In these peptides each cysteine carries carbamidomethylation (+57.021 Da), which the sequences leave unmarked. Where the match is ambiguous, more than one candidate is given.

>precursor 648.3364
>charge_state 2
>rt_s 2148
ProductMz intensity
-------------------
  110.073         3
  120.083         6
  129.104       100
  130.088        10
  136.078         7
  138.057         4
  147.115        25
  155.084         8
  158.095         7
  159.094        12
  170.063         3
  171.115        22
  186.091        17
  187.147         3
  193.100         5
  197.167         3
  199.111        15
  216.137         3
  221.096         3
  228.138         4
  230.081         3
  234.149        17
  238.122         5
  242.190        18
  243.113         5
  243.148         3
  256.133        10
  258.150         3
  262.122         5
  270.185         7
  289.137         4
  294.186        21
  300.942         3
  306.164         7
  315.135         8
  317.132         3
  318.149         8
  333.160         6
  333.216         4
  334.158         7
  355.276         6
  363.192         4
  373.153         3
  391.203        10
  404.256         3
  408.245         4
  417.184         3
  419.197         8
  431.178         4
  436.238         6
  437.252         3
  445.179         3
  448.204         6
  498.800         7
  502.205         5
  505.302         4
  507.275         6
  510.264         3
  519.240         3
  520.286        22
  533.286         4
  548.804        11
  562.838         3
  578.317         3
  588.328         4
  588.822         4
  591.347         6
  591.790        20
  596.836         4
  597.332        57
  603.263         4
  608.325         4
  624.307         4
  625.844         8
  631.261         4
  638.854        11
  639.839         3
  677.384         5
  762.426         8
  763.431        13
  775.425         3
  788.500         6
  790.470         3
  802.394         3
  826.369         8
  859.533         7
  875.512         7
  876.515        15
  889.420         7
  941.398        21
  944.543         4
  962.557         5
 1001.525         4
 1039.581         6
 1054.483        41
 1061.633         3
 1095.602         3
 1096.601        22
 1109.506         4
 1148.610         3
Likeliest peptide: IKIDSDNFSEK
P(correct): 0.98
Alternative assignments: nothing close
PTMs: none
Elemental formula: C56H90N14O21
Theoretical neutral mass: 1294.6405 Da
Share of listed intensity explained: 31%
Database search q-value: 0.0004
From protein: Uncharacterized protein (CNY62_00430, A0A1D2L5Z1)
Organism: Brochothrix thermosphacta
Peak labels:
* 120.083 = immonium F
* 129.104 = y1-H2O
* 130.088 = y1-NH3
* 147.115 = y1
* 242.190 = b2
* 258.150 = y2-H2O
* 355.276 = b3
* 363.192 = y3
* 510.264 = y4
* 591.790 = y10^2+
* 624.307 = y5
* 826.369 = y7
* 941.398 = y8
* 1054.483 = y9
Apparently also in the isolation window: LGGAHAAVITAVSK, charge 2, m/z 647.89; its peaks: b2 171.115, b3 228.138, y2 234.149, y3 333.216, y4 404.256, b5 436.238, y5 505.302, b6 507.275, b8 677.384, y8 788.500, b9 790.470, y9 859.533, b11 962.557

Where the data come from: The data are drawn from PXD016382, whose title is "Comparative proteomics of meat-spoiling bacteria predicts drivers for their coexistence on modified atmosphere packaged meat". Sample details: material: bacterial cells; medium: meat simulation medium; time: exponential growth phase. Protein cleavage by trypsin. Spectra from Q Exactive HF-X, fragmentation method HCD.